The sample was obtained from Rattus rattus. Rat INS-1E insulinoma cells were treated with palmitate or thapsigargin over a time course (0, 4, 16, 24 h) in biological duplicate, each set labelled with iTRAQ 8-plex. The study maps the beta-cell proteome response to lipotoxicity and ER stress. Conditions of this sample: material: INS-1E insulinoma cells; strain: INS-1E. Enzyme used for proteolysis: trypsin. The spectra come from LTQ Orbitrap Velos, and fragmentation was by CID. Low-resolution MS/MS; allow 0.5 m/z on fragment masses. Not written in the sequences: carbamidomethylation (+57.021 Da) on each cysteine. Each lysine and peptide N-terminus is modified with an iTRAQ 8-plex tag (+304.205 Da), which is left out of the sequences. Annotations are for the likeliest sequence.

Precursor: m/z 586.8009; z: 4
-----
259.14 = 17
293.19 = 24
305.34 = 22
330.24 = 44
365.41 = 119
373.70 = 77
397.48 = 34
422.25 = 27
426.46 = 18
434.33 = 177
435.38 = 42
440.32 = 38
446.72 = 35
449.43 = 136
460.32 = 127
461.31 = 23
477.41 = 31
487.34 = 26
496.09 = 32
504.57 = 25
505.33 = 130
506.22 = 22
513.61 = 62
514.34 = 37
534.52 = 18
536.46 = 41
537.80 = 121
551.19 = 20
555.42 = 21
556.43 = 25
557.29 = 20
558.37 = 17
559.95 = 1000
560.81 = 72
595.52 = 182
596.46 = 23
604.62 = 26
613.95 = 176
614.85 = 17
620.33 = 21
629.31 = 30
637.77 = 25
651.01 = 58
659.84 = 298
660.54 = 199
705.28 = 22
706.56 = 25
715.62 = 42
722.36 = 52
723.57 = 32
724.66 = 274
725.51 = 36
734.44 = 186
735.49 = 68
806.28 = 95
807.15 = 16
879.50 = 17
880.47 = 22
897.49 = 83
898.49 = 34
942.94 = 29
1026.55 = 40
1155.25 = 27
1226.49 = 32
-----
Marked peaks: 460.32 [y4], 559.95 [y7++], 595.52 [y8++], 659.84 [y9++], 724.66 [y10++], 806.28 [y11++], 537.80 [y11+++], 434.33 [b1], 505.33 [b2], 620.33 [b3], 734.44 [b4], 897.49 [b5], 449.43 [b5++], 1026.55 [b6], 1226.49 [b8], 613.95 [b8++], 942.94 [b11++], 487.34 [b2-H2O], 880.47 [b5-NH3], 435.38 [b1 iso1], 461.31 [y4 iso1], 506.22 [b2 iso1], 735.49 [b4 iso1], 898.49 [b5 iso1]
Candidate sequences:
1. EAN[Deamidated]NYEEAPEKPTSR	80%
2. EANN[Deamidated]YEEAPEKPTSR	15%
The site of the modification is ambiguous.